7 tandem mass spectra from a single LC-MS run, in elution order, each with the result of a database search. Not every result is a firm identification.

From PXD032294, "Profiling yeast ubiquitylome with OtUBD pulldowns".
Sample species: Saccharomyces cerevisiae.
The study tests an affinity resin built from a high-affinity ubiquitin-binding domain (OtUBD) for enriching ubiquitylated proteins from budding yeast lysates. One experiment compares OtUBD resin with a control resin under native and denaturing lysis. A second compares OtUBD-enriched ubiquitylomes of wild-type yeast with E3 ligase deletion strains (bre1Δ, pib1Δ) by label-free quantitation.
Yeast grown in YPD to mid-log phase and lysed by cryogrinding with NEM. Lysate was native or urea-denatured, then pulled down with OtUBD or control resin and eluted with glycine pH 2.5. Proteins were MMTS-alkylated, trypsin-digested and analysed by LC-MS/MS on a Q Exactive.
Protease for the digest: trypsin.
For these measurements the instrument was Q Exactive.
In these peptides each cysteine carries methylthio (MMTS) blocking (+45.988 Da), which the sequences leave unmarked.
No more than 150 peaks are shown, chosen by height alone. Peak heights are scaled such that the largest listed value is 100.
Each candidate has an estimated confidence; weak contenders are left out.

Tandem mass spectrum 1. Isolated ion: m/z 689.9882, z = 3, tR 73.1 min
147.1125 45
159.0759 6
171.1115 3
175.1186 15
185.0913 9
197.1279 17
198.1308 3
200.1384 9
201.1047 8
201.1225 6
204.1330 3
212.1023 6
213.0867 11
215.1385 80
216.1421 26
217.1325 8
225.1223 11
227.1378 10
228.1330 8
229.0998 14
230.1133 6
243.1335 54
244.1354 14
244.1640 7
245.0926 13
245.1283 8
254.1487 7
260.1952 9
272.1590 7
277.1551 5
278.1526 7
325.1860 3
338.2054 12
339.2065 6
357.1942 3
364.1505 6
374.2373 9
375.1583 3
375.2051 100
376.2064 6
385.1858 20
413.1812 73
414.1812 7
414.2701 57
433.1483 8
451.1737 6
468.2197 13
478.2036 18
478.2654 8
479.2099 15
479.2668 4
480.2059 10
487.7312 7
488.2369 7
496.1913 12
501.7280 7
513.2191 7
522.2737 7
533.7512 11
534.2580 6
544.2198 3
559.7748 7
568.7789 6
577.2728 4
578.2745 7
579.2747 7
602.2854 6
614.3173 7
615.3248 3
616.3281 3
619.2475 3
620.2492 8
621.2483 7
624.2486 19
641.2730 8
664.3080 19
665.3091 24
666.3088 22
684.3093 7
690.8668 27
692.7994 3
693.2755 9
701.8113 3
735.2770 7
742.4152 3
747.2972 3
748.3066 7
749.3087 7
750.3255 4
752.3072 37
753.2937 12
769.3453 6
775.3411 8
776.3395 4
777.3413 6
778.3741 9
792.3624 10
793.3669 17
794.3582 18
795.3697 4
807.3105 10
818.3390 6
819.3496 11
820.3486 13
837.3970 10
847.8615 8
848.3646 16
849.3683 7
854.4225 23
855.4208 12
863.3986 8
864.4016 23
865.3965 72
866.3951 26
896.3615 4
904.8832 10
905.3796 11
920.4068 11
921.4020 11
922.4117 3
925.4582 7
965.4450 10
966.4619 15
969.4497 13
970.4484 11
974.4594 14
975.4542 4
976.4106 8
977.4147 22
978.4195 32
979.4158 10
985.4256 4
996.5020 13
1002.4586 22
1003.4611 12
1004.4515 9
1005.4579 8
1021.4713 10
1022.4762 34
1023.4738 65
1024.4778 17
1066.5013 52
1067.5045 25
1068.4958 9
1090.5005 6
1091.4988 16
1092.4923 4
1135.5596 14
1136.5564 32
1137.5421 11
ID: none found
Measured neutral mass: 2066.943 Da

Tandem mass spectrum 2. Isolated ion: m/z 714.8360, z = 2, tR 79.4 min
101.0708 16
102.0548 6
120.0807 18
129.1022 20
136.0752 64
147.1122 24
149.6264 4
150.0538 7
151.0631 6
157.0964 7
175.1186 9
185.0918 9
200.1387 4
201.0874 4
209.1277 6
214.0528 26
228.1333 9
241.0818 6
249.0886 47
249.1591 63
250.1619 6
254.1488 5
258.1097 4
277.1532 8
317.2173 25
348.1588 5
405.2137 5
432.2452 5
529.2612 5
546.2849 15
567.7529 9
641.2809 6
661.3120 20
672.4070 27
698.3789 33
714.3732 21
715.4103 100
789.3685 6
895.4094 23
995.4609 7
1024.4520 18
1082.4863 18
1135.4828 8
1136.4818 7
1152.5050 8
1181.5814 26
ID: YIQESFDNN(deam)GLK
How sure: secure
Modified residues: deamidation on N9
Precursor error: +0.4 ppm
Protein match: Putative zinc metalloprotease TRE2 (TRE2, Q08693)
Position in protein: 201-212
Measured neutral mass: 1427.657 Da
Peak labels: 147.1122 y1, 317.2173 y3, 432.2452 y4, 546.2849 y5, 661.3120 y6, 895.4094 y8, 1024.4520 y9, 1152.5050 y10, 277.1532 b2, 405.2137 b3, 129.1022 y1-H2O, 529.2612 y5-NH3, 1135.4828 y10-NH3, 567.7529 y10-H2O 2+, 249.1591 a2, 258.1097 internal-QE, 101.0708 Imm-Q, 102.0548 Imm-E, 120.0807 Imm-F, 136.0752 Imm-Y, 250.1619 a2 isotope, 1136.4818 y10-NH3 isotope

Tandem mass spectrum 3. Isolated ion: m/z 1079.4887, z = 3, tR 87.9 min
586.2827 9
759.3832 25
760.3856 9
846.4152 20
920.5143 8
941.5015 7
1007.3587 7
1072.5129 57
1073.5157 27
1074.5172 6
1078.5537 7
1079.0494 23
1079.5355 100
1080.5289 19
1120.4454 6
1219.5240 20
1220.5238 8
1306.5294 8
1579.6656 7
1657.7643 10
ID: KGGNCGNESNIVSQGSPSSSNLPESPGTLDEK via the M+1 peak
How sure: probable
Modified residues: only the fixed ones
Protein match: GTP-binding protein RHO4 (RHO4, Q00246)
Position in protein: 9-40
Measured neutral mass: 3235.444 Da (M+1 peak)
Peak labels: 759.3832 y7, 846.4152 y8, 1072.5129 y10, 1657.7643 y16, 1007.3587 b10, 1120.4454 b11, 1219.5240 b12, 1306.5294 b13, 586.2827 internal-PSSSNL, 760.3856 y7 isotope, 1073.5157 y10 isotope, 1074.5172 y10 2nd isotope, 1220.5238 b12 isotope

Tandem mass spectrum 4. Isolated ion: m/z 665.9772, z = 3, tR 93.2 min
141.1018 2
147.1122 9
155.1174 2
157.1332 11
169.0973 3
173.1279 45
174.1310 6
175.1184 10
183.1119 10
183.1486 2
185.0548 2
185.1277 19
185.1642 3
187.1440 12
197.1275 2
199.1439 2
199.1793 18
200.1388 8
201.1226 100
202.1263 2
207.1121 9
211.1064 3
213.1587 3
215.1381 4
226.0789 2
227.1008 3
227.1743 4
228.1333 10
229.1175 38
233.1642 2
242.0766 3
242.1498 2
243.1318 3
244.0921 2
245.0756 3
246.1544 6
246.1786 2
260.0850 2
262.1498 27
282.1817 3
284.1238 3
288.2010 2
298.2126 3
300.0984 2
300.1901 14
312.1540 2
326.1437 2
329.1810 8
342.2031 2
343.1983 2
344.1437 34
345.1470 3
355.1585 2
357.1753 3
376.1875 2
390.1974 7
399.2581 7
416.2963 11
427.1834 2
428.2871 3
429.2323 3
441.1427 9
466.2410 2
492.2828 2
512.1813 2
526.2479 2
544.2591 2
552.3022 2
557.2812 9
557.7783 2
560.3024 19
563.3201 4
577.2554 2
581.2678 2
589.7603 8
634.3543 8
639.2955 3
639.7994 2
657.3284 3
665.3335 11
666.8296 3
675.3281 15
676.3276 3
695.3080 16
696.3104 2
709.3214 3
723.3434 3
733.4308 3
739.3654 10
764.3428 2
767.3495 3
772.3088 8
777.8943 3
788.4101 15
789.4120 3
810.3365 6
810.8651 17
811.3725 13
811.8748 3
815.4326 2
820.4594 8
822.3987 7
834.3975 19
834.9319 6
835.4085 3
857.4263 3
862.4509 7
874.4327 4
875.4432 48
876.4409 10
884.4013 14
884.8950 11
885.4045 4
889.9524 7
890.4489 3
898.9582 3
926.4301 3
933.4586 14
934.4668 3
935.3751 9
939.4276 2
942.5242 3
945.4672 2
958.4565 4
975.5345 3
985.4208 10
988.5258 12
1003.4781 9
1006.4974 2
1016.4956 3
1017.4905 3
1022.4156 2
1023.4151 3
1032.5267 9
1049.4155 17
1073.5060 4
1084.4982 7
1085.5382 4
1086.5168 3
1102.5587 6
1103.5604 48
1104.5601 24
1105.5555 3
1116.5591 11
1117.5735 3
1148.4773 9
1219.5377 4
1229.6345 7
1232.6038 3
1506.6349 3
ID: DLFSQQVRPDN(deam)GNFDSR
How sure: secure
Modified residues: deamidation on N11
Precursor error: +0.8 ppm
Protein match: Vacuolar protein sorting-associated protein 64 (VPS64, Q03944)
Position in protein: 205-221
Measured neutral mass: 1994.910 Da
Peak labels: 175.1184 y1, 262.1498 y2, 695.3080 y6, 810.3365 y7, 1022.4156 y9, 589.7603 y10 2+, 639.2955 y11 2+, 767.3495 y13 2+, 810.8651 y14 2+, 884.4013 y15 2+, 229.1175 b2, 376.1875 b3, 211.1064 b2-H2O, 201.1226 a2, 202.1263 a2 isotope, 639.7994 y11 2+ isotope, 696.3104 y6 isotope, 811.3725 y14 2+ isotope, 811.8748 y14 2+ 2nd isotope, 884.8950 y15 2+ isotope, 885.4045 y15 2+ 2nd isotope, 1023.4151 y9 isotope

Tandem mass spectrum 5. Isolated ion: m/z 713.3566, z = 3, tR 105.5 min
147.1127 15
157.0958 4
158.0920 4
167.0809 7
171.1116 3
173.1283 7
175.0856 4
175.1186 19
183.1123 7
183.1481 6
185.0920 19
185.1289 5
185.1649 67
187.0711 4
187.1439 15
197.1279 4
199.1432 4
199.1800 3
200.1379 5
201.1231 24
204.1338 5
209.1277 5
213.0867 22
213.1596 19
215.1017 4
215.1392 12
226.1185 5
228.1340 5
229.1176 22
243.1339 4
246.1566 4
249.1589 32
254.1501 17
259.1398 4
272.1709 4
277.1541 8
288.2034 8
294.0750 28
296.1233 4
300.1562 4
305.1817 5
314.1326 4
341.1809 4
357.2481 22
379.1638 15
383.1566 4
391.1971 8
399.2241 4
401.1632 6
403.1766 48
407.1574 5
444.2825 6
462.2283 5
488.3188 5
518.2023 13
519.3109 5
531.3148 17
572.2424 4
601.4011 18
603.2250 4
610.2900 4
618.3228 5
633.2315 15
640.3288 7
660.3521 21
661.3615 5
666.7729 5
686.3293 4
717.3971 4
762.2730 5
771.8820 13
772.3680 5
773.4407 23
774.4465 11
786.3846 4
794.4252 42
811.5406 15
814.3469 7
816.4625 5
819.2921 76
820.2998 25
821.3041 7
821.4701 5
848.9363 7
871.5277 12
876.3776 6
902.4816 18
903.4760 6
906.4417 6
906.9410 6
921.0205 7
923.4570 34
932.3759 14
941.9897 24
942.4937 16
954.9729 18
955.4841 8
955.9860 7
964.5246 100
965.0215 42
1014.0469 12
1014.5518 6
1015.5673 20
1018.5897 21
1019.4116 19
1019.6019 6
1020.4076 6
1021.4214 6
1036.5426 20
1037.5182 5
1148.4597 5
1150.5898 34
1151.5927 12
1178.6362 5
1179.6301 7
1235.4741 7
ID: IDPDSSTDKYLEIESSPLK via the M+1 peak
How sure: secure
Modified residues: none
Protein match: DNA polymerase alpha catalytic subunit A (POL1, P13382)
Position in protein: 200-218
Measured neutral mass: 2137.048 Da (M+1 peak)
Peak labels: 147.1127 y1, 357.2481 y3, 444.2825 y4, 531.3148 y5, 660.3521 y6, 773.4407 y7, 902.4816 y8, 1015.5673 y9, 1178.6362 y10, 848.9363 y15 2+, 906.4417 y16 2+, 954.9729 y17 2+, 229.1176 b2, 201.1231 a2, 661.3615 y6 isotope, 774.4465 y7 isotope, 906.9410 y16 2+ isotope, 1179.6301 y10 isotope

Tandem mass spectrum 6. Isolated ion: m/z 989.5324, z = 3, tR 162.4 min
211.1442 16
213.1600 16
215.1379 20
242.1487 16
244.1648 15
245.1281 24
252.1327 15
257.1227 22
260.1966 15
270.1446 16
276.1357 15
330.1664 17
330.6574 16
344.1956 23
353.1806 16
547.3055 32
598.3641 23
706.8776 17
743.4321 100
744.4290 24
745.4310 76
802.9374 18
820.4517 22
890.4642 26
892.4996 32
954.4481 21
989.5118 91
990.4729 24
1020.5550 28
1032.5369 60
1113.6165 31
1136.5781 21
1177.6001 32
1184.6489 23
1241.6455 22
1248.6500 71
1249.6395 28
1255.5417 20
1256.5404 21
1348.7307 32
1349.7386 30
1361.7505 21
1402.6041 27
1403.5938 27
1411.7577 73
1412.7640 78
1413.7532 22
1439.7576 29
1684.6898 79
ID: RQTVLFFQNTLQQIATSVM(ox)PVTADLK via the M+1 peak
How sure: probable
Modified residues: oxidation on M19
Protein match: Exportin-1 (CRM1, P30822)
Position in protein: 273-298
Measured neutral mass: 2965.575 Da (M+1 peak)
Peak labels: 260.1966 y2, 547.3055 y5, 743.4321 y7, 890.4642 y8, 1177.6001 y11, 1248.6500 y12, 1361.7505 y13, 598.3641 b5, 745.4310 b6, 892.4996 b7, 1020.5550 b8, 1348.7307 b11, 802.9374 b13 2+, 1113.6165 y11-CH4SO, 1184.6489 y12-CH4SO, 744.4290 y7 isotope, 1349.7386 b11 isotope

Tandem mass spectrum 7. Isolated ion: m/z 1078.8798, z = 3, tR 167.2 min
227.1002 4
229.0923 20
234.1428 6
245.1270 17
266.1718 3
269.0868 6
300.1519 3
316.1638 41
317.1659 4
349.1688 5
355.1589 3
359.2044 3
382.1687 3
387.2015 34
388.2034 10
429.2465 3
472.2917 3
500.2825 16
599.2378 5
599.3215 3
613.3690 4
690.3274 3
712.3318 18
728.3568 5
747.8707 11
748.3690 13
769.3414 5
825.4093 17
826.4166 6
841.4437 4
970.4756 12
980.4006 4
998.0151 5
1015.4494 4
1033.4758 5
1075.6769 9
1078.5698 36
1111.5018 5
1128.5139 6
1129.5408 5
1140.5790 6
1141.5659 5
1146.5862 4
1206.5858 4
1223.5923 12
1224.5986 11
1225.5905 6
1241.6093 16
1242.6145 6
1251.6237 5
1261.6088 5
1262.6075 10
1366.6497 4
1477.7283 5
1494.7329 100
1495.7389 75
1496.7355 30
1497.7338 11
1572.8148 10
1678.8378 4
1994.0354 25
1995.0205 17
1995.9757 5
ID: NGGLGW(ox)DLDAIIPFAAIPEQGIELEHIDSK
How sure: outside chance
Measured neutral mass: 3233.618 Da
Peak labels: 234.1428 y2, 349.1688 y3, 599.3215 y5, 728.3568 y6, 841.4437 y7, 970.4756 y8, 1140.5790 y10, 1494.7329 y13, 747.8707 y13 2+, 1678.8378 y15, 1994.0354 y18, 229.0923 b3, 1015.4494 b10, 1128.5139 b11, 1241.6093 b12, 1251.6237 y11-NH3, 690.3274 y12-H2O 2+, 1477.7283 y13-NH3, 382.1687 b5-NH3, 1111.5018 b11-NH3, 1223.5923 b12-H2O, 227.1002 internal-PE, 245.1270 internal-PF, 300.1519 internal-LDA, 316.1638 internal-PFA, 355.1589 internal-PEQ, 387.2015 internal-PFAA, 429.2465 internal-IPFA, 500.2825 internal-PFAAI, 317.1659 internal-PFA isotope, 388.2034 internal-PFAA isotope, 748.3690 y13 2+ isotope, 1224.5986 b12-H2O isotope, 1242.6145 b12 isotope, 1495.7389 y13 isotope, 1496.7355 y13 2nd isotope, 1497.7338 y13 3rd isotope